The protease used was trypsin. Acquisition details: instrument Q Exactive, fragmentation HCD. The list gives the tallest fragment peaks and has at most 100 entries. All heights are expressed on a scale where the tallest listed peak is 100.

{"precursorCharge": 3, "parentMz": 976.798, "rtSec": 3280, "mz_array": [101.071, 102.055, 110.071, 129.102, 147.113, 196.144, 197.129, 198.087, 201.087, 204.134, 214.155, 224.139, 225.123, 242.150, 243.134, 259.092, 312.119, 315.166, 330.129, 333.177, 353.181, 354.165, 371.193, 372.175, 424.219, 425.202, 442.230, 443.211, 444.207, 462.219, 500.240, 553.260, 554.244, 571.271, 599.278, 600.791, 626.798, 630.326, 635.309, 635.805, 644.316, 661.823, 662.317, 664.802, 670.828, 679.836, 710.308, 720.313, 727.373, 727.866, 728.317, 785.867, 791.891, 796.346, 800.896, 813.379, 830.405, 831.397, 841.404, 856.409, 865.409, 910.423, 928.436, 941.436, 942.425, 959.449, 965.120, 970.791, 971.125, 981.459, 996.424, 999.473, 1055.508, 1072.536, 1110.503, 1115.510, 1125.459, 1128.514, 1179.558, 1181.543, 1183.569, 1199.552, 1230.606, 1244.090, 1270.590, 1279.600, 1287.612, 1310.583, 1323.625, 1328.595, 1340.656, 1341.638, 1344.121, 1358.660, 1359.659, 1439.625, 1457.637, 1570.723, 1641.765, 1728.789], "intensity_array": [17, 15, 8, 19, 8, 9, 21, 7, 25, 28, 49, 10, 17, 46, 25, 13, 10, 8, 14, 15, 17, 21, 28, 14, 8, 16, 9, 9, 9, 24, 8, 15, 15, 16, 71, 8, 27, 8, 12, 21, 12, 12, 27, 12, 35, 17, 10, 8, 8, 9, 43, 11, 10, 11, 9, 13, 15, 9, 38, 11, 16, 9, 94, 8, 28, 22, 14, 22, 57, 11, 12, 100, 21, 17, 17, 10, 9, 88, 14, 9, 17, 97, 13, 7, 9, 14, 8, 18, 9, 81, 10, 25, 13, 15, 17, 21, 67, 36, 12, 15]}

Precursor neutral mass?
2927.372 Da; that is (m/z − 1.00728) times 3.

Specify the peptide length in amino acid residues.
Number of residues: 26.

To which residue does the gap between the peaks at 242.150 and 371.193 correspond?
The gap comes to 129.043. The residue that fits is glutamate (E), residue mass 129.043.

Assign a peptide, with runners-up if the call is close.
1) QLEAEKMELQSALEEAEASLEHEEGK - 99%

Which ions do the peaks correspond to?
101.071 a1, 102.055 Imm-E, 110.071 Imm-H, 129.102 y1-H2O, 147.113 y1, 201.087 int. EA, 204.134 y2, 214.155 a2, 224.139 b2-H2O, 225.123 b2-NH3, 242.150 b2, 243.134 int. LE, 259.092 int. EE, 312.119 int. EAE-H2O, 315.166 y3-H2O, 330.129 int. EAE, 333.177 y3, 353.181 b3-H2O, 354.165 b3-NH3, 371.193 b3, 372.175 int. LEE, 424.219 b4-H2O, 425.202 b4-NH3, 442.230 b4, 443.211 int. LEAE, 444.207 y4-H2O, 462.219 y4, 500.240 y9++, 553.260 b5-H2O, 554.244 b5-NH3, 571.271 b5, 599.278 y5, 635.309 b11-H2O++, 635.805 b11-NH3++, 644.316 b11++, 664.802 y12++, 670.828 b12-H2O++, 679.836 b12++, 710.308 y6-H2O, 720.313 y13-H2O++, 727.373 b13-H2O++, 727.866 b13-NH3++, 728.317 y6, 785.867 y14++, 791.891 b14-H2O++, 800.896 b14++, 813.379 b7-NH3, 830.405 b7, 841.404 y7, 856.409 b15-H2O++, 910.423 y8-H2O, 928.436 y8, 941.436 b8-H2O, 942.425 b8-NH3, 959.449 b8, 970.791 parent-H2O+++, 971.125 parent-NH3+++, 981.459 y9-H2O, 999.473 y9, 1055.508 b9-NH3, 1072.536 b9, 1110.503 y10-H2O, 1115.510 y20++, 1128.514 y10, 1179.558 y21++, 1181.543 y11-H2O, 1183.569 b10-NH3, 1199.552 y11, 1244.090 y22++, 1270.590 b11-NH3, 1279.600 y23++, 1310.583 y12-H2O, 1328.595 y12, 1340.656 b12-H2O, 1341.638 b12-NH3, 1344.121 y24++, 1358.660 b12, 1359.659 b12 M+1, 1439.625 y13-H2O, 1457.637 y13, 1570.723 y14, 1641.765 y15, 1728.789 y16

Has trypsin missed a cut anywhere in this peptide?
missed=1; after K6.

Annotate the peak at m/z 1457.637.
That peak, m/z 1457.637, is y13: the last 13 residues (EEAEASLEHEEGK), charge 1+.